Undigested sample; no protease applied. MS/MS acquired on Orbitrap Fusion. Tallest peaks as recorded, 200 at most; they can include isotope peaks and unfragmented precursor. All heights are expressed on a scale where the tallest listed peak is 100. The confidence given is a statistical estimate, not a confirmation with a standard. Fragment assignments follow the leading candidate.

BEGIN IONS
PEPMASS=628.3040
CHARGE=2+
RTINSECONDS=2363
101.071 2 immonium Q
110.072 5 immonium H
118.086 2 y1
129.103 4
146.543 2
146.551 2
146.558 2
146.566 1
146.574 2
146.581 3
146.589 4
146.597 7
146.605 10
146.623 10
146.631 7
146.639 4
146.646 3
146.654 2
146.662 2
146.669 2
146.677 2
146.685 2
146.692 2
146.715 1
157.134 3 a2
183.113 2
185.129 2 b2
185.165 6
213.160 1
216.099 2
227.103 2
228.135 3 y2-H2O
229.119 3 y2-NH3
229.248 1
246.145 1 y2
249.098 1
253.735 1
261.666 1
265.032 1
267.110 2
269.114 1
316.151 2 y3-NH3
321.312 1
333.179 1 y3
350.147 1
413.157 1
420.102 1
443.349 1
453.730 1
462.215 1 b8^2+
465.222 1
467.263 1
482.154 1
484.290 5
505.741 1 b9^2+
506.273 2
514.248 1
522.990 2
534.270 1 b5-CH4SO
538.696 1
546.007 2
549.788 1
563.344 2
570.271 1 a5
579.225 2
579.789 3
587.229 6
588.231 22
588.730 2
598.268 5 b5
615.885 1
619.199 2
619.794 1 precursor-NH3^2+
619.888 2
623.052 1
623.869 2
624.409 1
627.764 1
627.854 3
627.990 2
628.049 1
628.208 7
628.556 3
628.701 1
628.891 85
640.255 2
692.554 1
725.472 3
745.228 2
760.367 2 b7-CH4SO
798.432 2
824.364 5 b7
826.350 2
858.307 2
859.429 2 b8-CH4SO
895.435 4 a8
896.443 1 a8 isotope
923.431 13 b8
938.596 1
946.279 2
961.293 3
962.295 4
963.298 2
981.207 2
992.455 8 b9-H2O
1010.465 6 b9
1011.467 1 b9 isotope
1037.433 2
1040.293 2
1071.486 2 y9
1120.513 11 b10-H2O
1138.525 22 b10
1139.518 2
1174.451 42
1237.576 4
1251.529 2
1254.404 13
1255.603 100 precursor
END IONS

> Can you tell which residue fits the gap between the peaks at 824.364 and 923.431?
A residue mass of 99.068, that of valine (V), matches the observed gap of 99.067.

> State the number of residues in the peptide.
It has 11 residues.

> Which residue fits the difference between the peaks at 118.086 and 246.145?
The separation is 128.059, consistent with glutamine (Q) at residue mass 128.059.

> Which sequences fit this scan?
- ALM[+15.9949]EHPEVSQV, 0.99

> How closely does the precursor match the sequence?
Referenced to the computed m/z of 628.3030, the error is +1.6 ppm.

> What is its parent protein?
Bestrophin-1 (BEST1, O76090), residues 522 to 532.

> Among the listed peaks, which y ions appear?
y1, y2, y3 and y9.

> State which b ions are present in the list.
b2, b5, b7, b8, b9 and b10.